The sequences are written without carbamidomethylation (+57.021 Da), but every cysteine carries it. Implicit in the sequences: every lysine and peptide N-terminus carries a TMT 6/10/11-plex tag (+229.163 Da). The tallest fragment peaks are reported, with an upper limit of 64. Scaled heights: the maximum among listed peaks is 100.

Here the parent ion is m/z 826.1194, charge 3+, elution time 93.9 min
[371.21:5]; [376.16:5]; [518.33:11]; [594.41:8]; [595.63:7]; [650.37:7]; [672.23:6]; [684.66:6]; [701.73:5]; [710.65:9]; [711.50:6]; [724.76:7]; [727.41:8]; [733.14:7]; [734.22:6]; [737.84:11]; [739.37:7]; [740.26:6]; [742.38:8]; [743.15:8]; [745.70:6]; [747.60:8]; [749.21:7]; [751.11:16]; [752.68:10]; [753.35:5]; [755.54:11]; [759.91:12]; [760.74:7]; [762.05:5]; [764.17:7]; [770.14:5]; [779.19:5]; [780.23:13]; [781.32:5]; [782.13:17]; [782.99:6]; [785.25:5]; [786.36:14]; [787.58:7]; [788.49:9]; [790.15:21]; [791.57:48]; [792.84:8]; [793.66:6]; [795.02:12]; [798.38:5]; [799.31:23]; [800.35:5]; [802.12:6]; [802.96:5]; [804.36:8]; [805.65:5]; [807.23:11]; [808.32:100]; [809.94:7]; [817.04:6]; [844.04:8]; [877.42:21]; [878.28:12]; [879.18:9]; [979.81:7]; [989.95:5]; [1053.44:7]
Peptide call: AM(ox)LAQLLAELNSVPDFFPVR
How sure: high
Modified residues: oxidation on M2
Monoisotopic mass: 2475.3399 Da
Mass error: -1.4 ppm
Bond coverage: 7 of 19
Protein: Cell division cycle-associated 7-like protein (Cdca7l, Q922M5)
Peak labels:
371.21  y3+
518.33  y4+
650.37  b10++
710.65  y12++
751.11  b12++
780.23  y6+
781.32  y6+ isotope
791.57  b13-H2O++
877.42  y7+
878.28  y7+ isotope

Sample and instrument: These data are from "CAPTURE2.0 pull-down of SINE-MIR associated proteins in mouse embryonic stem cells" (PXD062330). The sample was prepared from Mus musculus. Sample details: strain: embryonic stem cells; material: cells; extract: CAPTURE2.0 biotin pull-down (biotinylated dCas9 with MIR-targeting sgRNAs). Digestion: trypsin. Spectra were acquired by CID fragmentation; the instrument was Orbitrap Eclipse. Expect fragment mass errors of up to 0.5 m/z.